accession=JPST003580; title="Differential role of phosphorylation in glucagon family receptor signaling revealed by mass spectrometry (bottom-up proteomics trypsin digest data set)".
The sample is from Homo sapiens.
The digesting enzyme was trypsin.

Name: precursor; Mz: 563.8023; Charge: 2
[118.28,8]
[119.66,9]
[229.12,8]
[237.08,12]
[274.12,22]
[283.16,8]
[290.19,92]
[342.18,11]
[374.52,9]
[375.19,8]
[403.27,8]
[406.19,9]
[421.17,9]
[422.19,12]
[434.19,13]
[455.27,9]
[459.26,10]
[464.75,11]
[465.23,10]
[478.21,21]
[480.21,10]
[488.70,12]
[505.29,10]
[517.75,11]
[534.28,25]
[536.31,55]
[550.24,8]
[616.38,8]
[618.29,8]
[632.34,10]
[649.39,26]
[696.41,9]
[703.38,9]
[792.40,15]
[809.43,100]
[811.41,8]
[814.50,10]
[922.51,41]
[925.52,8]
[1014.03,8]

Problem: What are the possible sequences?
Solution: [Carbamidomethyl]-FLC[Carbamidomethyl]IFLEK
How sure: highly likely

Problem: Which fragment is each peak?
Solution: 809.43 = y(6); 290.19 = a(2); 536.31 = y(4); 922.51 = y(7); 649.39 = y(5); 534.28 = int. LC[Carbamidomethyl]IF; 274.12 = int. LC[Carbamidomethyl]; 478.21 = b(3); 792.40 = y(6)-NH3